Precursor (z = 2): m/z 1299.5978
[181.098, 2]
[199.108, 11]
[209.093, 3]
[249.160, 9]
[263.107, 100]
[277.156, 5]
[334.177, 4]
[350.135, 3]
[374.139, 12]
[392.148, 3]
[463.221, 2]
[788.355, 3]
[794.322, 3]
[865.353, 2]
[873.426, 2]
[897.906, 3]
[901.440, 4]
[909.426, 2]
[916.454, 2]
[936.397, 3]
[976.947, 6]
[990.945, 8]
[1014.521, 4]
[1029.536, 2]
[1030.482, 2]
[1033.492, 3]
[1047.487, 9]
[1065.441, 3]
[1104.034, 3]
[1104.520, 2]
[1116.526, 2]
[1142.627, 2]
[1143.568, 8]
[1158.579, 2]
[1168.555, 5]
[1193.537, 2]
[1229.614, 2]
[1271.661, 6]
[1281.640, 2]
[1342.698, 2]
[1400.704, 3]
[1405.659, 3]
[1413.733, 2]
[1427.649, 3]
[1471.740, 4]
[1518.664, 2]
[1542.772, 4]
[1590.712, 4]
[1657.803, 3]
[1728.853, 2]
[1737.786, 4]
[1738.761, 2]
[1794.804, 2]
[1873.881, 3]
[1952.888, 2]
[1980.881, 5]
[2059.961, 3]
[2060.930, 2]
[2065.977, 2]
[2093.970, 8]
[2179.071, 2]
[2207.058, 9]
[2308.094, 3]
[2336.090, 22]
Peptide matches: {"IYGESEDAAEKPHYFGWLIEPM[+15.9949]": "98%"}
Modified residues: oxidation on M22
Molecular formula: C120H168N26O37S
Theoretical neutral mass: 2597.1784 Da
Precursor error: +1.0 ppm
Share of listed intensity explained: 74%
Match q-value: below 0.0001
Neutral mass: 2597.181 Da
Order taken from the database: I1-Y2, S5-D7, P12-H13, P21-M22
Assignments: y2 263.107, y3 392.148, y11 1405.659, b2 277.156, b3 334.177, b4 463.221, b7 794.322, b8 865.353, b9 936.397, b10 1065.441, b11 1193.537, b13 1427.649, b14 1590.712, b15 1737.786, b16 1794.804, b16^2 897.906, b17 1980.881, b17^2 990.945, b18 2093.970, b18^2 1047.487, b19 2207.058, b19^2 1104.034, b20 2336.090, b20^2 1168.555, y2-CH4SO 199.108, y3-H2O 374.139, a2 249.160, a17 1952.888, a18 2065.977, a20 2308.094, YGE internal 350.135, PHYFGW internal 788.355

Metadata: Derived from Bombyx mori. The sample: material: whole animal; time: pupa, day 3 post-pupation; stage: pupa. Protease for the digest: trypsin. Fragmentation was carried out by HCD, with Orbitrap Exploris 480 as the instrument.